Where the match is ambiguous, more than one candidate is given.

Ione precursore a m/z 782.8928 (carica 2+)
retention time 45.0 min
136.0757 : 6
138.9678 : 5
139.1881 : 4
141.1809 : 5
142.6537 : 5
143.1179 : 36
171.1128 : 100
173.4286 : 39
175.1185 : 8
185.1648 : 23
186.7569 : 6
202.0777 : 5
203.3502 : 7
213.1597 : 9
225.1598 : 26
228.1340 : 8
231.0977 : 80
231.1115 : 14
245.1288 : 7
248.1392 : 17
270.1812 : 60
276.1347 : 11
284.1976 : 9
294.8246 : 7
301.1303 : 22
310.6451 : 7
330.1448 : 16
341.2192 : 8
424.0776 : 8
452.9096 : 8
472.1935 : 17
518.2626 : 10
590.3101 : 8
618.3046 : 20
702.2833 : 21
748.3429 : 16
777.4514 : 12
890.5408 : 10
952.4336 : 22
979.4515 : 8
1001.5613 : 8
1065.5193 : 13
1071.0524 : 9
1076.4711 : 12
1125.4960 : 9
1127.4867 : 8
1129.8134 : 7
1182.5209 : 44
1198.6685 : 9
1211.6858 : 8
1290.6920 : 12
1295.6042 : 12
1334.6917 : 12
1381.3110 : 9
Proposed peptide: VAVIGFLYHYGNPD
Confidence: 90%
PTMs: none; Precursor error: -0.7 ppm; Bond coverage: 6 of 13; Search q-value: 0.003; Protein's organism: Beta vulgaris; Observed mass: 1563.771 Da; Residues the ladder does not order: V1-A2, F6-Y8, H9-N12, P13-D14
Identified fragments:
136.08  Imm-Y
143.12  a2
171.11  b2
185.16  int(VI-CO)
213.16  int(VI)
231.10  y2
270.18  b3
284.20  int(AVI)
301.13  int(YH)
341.22  int(AVIG)
472.19  int(HYGN)
702.28  y6
1125.50  y9
1182.52  y10
1295.60  y11
1334.69  b12

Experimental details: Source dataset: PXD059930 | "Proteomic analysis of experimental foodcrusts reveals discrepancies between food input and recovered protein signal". Digestion enzyme: trypsin. Which instrument and fragmentation? Orbitrap Fusion and HCD.